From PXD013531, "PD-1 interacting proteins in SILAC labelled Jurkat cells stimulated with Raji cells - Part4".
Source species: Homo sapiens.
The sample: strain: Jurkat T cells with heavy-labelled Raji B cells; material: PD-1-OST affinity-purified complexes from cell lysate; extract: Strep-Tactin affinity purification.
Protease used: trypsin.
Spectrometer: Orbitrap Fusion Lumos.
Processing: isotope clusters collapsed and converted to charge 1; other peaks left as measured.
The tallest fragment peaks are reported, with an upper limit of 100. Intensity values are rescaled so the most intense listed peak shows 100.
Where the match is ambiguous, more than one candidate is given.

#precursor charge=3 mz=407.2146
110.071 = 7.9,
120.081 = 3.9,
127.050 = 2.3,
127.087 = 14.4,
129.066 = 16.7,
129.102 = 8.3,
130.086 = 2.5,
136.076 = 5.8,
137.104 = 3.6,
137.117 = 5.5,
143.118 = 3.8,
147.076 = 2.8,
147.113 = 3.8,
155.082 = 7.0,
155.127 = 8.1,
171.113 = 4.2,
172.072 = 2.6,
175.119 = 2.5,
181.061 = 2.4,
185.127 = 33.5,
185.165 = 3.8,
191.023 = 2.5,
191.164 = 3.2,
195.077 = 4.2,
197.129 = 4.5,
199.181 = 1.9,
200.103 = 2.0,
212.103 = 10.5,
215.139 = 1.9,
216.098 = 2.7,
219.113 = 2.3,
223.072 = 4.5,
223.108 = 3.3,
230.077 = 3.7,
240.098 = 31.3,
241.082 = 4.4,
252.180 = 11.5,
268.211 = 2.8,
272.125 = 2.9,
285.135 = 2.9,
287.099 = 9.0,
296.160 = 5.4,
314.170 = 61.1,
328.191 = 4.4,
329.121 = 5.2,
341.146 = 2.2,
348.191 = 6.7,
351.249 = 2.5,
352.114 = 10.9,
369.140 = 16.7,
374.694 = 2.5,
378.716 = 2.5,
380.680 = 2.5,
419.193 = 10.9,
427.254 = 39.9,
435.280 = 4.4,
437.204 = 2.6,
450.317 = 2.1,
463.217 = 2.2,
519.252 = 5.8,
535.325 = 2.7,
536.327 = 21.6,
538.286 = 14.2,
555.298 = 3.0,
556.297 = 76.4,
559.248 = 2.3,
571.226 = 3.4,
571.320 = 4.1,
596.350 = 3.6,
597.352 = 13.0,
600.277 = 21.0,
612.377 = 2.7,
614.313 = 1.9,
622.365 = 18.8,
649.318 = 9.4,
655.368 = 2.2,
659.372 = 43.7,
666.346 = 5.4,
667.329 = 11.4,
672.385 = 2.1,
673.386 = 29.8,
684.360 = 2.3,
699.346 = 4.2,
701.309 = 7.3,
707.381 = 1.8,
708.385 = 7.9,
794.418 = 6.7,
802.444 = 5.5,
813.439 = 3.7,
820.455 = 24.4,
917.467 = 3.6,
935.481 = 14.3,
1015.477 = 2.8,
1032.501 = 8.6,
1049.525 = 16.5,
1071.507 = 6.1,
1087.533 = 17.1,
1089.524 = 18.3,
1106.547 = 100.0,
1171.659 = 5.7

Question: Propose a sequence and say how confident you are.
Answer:
1) LGNDFHTNK[+8.0142]R[+10.0083], probability 99%

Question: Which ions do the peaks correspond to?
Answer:
  1106.547 y9
  185.127 y1
  673.386 y5
  820.455 y6
  536.327 y4
  1089.524 y9-NH3
  1049.525 y8
  935.481 y7
  287.099 int. GND
  1032.501 y8-NH3
  110.071 imm. H
  802.444 y6-H2O
  435.280 y3
  328.191 y5-H2O²⁺
  171.113 b2
  120.081 imm. F
  143.118 a2
  917.467 y7-H2O

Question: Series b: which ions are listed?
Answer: b2.